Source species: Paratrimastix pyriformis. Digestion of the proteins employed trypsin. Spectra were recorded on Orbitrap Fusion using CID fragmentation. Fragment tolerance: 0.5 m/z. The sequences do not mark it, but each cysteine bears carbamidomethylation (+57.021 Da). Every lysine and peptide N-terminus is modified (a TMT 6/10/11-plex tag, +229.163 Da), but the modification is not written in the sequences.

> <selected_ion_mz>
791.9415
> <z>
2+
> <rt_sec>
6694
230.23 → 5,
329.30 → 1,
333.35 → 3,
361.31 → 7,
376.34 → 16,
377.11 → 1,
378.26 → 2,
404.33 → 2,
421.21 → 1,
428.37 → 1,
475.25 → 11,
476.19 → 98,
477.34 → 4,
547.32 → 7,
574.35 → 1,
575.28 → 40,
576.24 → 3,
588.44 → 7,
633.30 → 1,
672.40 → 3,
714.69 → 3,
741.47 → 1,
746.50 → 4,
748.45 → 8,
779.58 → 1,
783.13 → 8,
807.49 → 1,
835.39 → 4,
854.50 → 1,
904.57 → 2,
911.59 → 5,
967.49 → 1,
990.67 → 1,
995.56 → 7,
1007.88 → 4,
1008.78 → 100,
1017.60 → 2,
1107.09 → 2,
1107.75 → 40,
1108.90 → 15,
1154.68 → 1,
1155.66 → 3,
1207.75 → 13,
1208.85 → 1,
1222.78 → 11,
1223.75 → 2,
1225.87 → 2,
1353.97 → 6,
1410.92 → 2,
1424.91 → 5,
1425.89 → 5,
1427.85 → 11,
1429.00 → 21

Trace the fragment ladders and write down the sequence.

At charge 2+, a precursor m/z of 791.9415 gives a neutral mass of 1581.868 Da.

y ions, from the C-terminus, starting at water plus a proton (19.018):
y1 376.34: +357.32 = K(+229.16)
y2 475.25: +98.91 = V
y3 588.44: +113.19 = L/I
y4 748.45: +160.01 = C(+57.02)
y5 911.59: +163.14 = Y
y6 1008.78: +97.19 = P
y7 1107.75: +98.97 = V
y8 1222.78: +115.03 = D
Going from the last y ion to the whole peptide (MH+): 360.10 = M with the terminal +229.16

b fragments, read from the N-terminus, starting with one proton (1.007):
b1 361.31: +360.30 = M with the terminal +229.16
b2 476.19: +114.88 = D
b3 575.28: +99.09 = V
b4 672.40: +97.12 = P
b5 835.39: +162.99 = Y
b6 995.56: +160.17 = C(+57.02)
b8 1207.75: +212.19 = a gap (could be D + P, or L/I + V, in either order)
From the last b ion to the whole peptide (MH+, less water): 357.12 = K(+229.16)

The peptide in the match is MDVPYCIVK, at 1581.866 Da by calculation. The mass differences alone cannot distinguish L from I.

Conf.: very high, 99%
Annotation: 1008.78: y6, 476.19: b2, 1107.75: y7, 575.28: b3, 376.34: y1, 1108.90: y7 M+1, 1207.75: b8, 475.25: y2, 1222.78: y8, 748.45: y4, 783.13: prec-H2O(2+), 547.32: a3, 995.56: b6, 361.31: b1, 588.44: y3, 911.59: y5, 477.34: b2 M+1, 835.39: b5, 576.24: b3 M+1, 672.40: b4, 333.35: a1, 1223.75: y8 M+1, 1208.85: b8 M+1